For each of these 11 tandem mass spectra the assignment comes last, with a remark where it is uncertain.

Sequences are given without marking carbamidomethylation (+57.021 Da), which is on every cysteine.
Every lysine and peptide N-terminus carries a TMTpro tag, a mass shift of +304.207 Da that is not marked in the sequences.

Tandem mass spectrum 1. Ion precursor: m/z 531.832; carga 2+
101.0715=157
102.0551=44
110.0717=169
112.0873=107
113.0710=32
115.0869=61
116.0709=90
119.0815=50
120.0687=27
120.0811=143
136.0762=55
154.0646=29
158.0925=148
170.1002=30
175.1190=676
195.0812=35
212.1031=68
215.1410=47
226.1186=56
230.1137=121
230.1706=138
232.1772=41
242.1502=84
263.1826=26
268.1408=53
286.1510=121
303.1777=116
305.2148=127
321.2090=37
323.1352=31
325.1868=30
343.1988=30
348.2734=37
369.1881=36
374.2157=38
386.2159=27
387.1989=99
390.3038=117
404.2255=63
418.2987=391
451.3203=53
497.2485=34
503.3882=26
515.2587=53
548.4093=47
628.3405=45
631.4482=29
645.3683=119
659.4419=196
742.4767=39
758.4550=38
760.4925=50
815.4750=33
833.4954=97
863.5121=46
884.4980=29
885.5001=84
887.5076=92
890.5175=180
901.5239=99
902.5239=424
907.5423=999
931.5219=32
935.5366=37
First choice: unknown

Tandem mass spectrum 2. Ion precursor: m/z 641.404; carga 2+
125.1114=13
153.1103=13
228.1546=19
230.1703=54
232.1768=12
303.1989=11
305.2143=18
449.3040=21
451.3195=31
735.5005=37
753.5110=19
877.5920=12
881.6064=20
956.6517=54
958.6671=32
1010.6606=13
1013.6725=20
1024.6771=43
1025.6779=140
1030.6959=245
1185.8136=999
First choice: no peptide assigned

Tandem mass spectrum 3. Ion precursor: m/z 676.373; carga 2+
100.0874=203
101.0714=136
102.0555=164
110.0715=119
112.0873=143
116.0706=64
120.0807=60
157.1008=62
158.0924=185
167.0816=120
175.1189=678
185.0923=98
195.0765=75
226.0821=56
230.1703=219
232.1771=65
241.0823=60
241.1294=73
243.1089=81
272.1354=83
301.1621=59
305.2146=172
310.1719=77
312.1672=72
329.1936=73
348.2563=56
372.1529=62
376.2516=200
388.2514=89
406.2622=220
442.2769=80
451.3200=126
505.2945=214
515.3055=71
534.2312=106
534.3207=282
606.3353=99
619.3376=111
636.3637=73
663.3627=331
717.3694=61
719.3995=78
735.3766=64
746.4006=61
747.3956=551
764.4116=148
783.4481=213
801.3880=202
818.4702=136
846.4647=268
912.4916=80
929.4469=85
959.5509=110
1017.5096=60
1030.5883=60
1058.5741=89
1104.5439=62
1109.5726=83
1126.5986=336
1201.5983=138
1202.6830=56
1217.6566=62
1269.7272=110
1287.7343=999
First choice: AENQVLAM(ox)R, 0.85
Peak assignments:
101.07 immonium Q
102.06 immonium E
112.09 immonium R-17
158.09 y(1)-17
175.12 y(1)
305.21 whole tag
329.19 y(3)-64
348.26 a(1)
372.15 internal ENQ
376.25 b(1)
442.28 y(4)-64
505.29 b(2)
619.34 b(3)
719.40 a(4)
747.40 b(4)
783.45 y(7)-64
818.47 a(5)
846.46 b(5)
912.49 y(8)-64
959.55 b(6)
1030.59 b(7)

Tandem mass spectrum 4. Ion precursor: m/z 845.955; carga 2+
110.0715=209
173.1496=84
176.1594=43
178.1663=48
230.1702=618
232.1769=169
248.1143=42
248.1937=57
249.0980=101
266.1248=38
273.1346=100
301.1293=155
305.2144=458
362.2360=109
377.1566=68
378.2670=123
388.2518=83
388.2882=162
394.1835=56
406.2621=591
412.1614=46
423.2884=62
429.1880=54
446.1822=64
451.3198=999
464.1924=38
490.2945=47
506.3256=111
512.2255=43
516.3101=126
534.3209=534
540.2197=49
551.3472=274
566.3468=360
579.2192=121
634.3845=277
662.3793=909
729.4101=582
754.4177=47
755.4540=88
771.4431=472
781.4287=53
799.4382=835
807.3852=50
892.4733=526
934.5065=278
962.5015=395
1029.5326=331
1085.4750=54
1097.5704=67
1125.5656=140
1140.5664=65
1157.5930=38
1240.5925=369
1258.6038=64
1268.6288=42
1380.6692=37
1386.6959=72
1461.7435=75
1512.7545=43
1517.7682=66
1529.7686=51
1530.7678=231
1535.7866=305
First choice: TQQHYYDK, 0.99
Peak assignments:
110.07 immonium H
266.12 internal QH
273.13 internal HY-28
301.13 internal HY
305.21 whole tag
378.27 a(1)
394.18 internal QQH
406.26 b(1)
429.19 internal QHY
451.32 y(1)
464.19 internal HYY
506.33 a(2)
516.31 b(2)-18
534.32 b(2)
566.35 y(2)
579.22 internal HYYD
634.38 a(3)
662.38 b(3)
729.41 y(3)
771.44 a(4)
781.43 b(4)-18
799.44 b(4)
892.47 y(4)
934.51 a(5)
962.50 b(5)
1029.53 y(5)
1097.57 a(6)
1125.57 b(6)
1140.57 y(6)-17
1157.59 y(6)
1240.59 b(7)
1268.63 y(7)-17

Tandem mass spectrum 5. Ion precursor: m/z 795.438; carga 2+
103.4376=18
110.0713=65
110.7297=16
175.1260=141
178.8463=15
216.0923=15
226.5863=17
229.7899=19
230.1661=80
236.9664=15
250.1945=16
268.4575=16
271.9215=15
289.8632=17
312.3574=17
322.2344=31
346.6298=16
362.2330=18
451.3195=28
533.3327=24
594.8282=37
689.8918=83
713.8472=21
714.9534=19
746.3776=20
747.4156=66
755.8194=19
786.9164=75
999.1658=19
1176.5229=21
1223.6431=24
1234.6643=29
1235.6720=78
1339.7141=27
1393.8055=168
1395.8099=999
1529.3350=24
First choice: unassigned

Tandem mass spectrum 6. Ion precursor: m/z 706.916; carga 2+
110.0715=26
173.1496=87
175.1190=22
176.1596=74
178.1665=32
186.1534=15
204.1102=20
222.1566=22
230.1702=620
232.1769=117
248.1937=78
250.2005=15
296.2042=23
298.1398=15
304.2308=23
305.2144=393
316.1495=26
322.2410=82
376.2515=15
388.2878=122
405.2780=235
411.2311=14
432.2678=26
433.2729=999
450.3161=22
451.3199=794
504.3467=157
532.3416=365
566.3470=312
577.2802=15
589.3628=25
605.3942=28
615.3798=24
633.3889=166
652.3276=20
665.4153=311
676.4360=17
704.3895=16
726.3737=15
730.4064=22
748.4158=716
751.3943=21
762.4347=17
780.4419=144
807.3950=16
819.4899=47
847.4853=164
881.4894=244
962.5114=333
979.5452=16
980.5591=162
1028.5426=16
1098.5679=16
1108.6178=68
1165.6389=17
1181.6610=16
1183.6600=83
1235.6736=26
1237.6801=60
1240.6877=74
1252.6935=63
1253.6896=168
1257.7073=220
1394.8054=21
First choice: ISQDVDK, 0.25
Peak assignments:
305.21 whole tag
451.32 y(1)
566.35 y(2)
605.39 a(3)
615.38 b(3)-18
633.39 b(3)
665.42 y(3)
730.41 b(4)-18
748.42 b(4)
762.43 y(4)-18
780.44 y(4)
819.49 a(5)
847.49 b(5)
962.51 b(6)

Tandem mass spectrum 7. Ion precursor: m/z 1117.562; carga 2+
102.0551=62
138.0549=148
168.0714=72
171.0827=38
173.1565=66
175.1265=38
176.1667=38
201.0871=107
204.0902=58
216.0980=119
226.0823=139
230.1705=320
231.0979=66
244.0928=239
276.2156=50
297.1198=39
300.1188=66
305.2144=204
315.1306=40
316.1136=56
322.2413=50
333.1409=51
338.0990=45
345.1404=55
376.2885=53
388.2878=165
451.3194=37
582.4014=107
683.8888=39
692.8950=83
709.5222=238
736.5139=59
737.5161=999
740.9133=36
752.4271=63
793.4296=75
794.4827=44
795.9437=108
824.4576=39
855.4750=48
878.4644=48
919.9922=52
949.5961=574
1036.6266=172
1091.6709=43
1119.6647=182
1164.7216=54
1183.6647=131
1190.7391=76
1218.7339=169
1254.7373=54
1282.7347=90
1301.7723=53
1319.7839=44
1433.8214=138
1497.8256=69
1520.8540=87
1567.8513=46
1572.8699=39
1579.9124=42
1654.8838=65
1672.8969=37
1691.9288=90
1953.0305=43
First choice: KPDSM(ox)VTNSSTENEA, 0.65
Peak assignments:
102.06 immonium E
201.09 y(2)-18
216.10 internal TN
226.08 internal EN-18
231.10 internal TE
244.09 internal EN
300.12 internal PDS
305.21 whole tag
315.13 y(3)-18
316.11 y(3)-17
333.14 y(3)
345.14 internal TEN
709.52 a(1)
737.52 b(1)
878.46 b(11)-17^2+
949.60 b(3)
1036.63 b(4)
1119.66 b(5)-64
1183.66 b(5)
1218.73 b(6)-64
1254.74 a(6)
1282.73 b(6)
1319.78 b(7)-64
1433.82 b(8)-64
1497.83 b(8)
1520.85 b(9)-64

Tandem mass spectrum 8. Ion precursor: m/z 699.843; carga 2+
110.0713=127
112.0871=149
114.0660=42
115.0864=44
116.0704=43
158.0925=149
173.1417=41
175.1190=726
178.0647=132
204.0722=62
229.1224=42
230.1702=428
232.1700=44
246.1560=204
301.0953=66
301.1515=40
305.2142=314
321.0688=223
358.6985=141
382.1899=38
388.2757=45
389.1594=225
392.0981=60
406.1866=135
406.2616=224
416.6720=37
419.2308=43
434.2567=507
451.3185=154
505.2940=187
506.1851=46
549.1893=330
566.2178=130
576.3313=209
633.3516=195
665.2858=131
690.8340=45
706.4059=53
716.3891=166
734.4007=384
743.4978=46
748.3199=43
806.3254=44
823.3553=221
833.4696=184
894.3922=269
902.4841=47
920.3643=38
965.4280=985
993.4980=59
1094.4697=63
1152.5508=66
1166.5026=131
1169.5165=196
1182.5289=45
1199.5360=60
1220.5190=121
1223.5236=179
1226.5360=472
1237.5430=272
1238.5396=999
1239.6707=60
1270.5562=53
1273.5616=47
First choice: unknown

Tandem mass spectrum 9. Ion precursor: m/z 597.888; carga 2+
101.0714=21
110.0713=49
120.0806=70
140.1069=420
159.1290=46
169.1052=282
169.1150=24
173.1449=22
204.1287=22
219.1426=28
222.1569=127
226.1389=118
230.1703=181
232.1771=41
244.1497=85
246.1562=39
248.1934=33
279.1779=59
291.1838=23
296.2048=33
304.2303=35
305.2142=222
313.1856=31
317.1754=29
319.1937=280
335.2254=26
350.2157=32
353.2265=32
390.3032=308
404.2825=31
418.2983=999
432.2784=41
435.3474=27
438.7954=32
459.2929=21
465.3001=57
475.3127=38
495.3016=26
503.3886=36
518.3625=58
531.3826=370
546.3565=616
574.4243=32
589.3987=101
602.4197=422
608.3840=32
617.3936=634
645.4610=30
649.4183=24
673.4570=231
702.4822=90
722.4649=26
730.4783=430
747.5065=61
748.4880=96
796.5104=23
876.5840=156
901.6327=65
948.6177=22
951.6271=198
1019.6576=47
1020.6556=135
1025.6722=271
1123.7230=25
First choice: unassigned

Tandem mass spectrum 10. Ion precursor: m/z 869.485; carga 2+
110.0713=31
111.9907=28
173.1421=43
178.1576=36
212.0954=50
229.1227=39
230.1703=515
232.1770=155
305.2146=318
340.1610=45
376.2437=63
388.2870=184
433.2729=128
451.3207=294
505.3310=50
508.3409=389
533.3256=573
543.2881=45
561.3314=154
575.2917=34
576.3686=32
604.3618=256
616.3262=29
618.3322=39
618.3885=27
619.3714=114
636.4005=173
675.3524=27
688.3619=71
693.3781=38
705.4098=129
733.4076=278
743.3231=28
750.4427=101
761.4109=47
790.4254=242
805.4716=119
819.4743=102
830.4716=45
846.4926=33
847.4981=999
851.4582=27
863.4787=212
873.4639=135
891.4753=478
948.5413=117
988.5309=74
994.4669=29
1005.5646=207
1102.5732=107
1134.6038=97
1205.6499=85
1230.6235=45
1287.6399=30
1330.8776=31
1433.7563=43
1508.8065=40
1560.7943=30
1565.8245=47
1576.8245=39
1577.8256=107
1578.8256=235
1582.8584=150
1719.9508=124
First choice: unknown

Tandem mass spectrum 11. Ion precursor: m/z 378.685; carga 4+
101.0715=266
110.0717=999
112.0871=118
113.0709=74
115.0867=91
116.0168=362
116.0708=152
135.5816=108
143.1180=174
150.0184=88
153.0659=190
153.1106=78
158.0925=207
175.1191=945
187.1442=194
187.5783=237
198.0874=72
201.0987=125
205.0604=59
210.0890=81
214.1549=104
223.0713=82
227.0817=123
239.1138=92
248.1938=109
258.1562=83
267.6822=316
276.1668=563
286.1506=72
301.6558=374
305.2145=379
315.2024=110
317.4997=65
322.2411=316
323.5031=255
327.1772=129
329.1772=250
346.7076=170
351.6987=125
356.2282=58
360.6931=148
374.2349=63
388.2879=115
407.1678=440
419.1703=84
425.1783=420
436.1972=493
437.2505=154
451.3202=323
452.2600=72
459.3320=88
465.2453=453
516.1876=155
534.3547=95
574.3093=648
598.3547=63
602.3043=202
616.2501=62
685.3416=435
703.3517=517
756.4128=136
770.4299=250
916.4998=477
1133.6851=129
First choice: no peptide assigned

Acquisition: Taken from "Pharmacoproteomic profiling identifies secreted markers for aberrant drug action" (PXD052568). The sample originates from Homo sapiens. Secretome or cell samples prepared by SP3 with trypsin/LysC digestion, TMT or TMTpro labelling, and high-pH reversed-phase fractionation. Nano-LC C18 (50 cm) separation, data-dependent HCD on Q Exactive or Orbitrap Fusion Lumos. Cleavage enzyme: trypsin.